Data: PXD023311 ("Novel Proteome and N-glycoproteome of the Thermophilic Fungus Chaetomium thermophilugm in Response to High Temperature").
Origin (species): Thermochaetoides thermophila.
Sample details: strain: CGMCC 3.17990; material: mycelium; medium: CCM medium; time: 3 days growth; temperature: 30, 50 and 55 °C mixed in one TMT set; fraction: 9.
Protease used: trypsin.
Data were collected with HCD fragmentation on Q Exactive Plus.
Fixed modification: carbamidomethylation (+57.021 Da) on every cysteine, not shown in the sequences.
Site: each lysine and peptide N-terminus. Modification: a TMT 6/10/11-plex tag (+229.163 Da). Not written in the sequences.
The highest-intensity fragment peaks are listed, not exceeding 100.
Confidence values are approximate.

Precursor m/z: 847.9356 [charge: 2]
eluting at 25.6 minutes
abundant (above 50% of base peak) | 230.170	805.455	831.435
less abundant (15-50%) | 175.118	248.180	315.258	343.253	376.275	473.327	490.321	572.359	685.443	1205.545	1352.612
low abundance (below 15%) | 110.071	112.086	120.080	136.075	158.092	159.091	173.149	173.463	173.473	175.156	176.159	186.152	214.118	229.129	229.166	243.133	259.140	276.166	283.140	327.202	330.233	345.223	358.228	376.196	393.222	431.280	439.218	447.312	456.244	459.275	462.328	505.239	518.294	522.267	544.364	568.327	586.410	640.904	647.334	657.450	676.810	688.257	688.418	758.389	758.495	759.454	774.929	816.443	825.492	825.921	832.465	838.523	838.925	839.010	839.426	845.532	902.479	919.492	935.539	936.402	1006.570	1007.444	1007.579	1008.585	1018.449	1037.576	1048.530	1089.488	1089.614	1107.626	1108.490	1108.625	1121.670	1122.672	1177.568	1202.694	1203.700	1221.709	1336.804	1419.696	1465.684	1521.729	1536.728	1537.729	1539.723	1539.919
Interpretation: IFPTACEELETR
Certainty: 99%
Mods: only the fixed ones
Monoisotopic mass: 1693.8548 Da
Error: +1.1 ppm
Bond coverage: 10 of 11
Order not fixed by the main ion series: L9-E10
Marked peaks:
imm(R-NH3)	112.086
imm(F)	120.080
y1-NH3	158.092
y1	175.118
tag ion	230.170
y2-NH3	259.140
y2	276.166
a1	315.258
b1	343.253
a2	462.328
b2	490.321
y4	518.294
y5	647.334
y11^2+	676.810
internal-PTACEE	688.257
b4	688.418
b5	759.454
precursor-H2O^2+	838.925
precursor-NH3^2+	839.426
b6	919.492
y7	936.402
y8	1007.444
b7	1048.530
y9	1108.490
b8	1177.568
y10	1205.545
y11	1352.612
b10	1419.696
Probably co-isolated: QTLLYSATLPK, 2+, precursor 847.02. Ions: y1 376.275, b2 459.275, y2 473.327, b3 572.359, y3 586.410, b4 685.443, y5 758.495, y6 845.532, b6 935.539, b7 1006.570, y7 1008.585, b8 1107.626, y8 1121.670